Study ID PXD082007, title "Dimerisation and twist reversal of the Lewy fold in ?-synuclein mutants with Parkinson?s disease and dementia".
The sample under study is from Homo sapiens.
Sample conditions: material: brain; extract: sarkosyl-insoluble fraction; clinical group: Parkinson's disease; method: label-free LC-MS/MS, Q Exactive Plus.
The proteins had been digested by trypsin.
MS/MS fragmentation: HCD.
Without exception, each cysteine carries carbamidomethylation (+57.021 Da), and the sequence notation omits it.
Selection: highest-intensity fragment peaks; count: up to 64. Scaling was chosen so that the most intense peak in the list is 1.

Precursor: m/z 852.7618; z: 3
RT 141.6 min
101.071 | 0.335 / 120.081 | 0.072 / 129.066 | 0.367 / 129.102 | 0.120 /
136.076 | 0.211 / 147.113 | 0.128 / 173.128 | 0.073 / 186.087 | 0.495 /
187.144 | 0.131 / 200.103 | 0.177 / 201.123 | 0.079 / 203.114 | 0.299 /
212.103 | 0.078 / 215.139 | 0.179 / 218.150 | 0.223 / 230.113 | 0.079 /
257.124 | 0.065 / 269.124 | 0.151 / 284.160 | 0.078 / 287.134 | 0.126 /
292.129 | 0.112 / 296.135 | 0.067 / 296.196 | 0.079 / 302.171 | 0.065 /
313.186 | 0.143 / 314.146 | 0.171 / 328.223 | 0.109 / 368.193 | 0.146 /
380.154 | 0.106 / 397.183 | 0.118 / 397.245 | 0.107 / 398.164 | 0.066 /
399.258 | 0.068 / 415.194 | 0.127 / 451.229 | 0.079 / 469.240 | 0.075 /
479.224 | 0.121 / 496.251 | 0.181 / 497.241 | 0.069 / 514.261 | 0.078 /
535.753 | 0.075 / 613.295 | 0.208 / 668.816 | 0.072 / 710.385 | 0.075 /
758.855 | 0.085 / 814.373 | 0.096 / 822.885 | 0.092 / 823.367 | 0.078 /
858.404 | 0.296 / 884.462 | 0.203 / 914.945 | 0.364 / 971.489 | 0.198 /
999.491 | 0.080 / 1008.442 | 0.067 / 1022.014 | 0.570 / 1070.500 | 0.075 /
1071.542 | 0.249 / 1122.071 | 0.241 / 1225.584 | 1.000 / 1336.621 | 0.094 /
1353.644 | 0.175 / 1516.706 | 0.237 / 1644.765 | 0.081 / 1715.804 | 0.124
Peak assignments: 147.113 y1+ +K, 218.150 y2+ +A, 884.462 y7+, 999.491 y8+ +D, 1225.584 y10+ +PE, 613.295 y10++, 1353.644 y11+ +Q, 1516.706 y12+ +Y, 758.855 y12++, 1644.765 y13+ +Q, 822.885 y13++, 1715.804 y14+ +A, 858.404 y14++, 914.945 y15++ +I, 971.489 y16++ +I, 1022.014 y17++ +T, 1071.542 y18++ +V, 1122.071 y19++ +T, 129.066 b2+ +GA, 186.087 b3+ +G, 314.146 b4+ +Q, 415.194 b5+ +T, 514.261 b6+ +V, 129.102 y1-H2O+, 201.123 y2-NH3+, 1336.621 y11-NH3+, 668.816 y11-NH3++, 814.373 y13-NH3++, 296.135 b4-H2O+, 397.183 b5-H2O+, 398.164 b5-NH3+, 496.251 b6-H2O+, 710.385 b8-H2O+, 101.071 a2+, 187.144 int. TI-CO, 200.103 int. AQ, 212.103 int. QT-H2O, 215.139 int. TI, 230.113 int. QT, 257.124 int. AGQ, 269.124 int. GQT-H2O, 284.160 int. TVT-H2O, 287.134 int. GQT, 292.129 int. QY, 302.171 int. TVT, 313.186 int. IAQ, 328.223 int. TII, 399.258 int. TIIA, 120.081 Imm-F, 136.076 Imm-Y
Candidate peptides: {"GAGQTVTIIAQYQPEDYARFEAK": "confident"}
Chemical formula: C114H174N30O37
Monoisotopic mass: 2555.2656 Da
Share of listed intensity explained: 86%
Organism: Homo sapiens
Observed mass: 2555.264 Da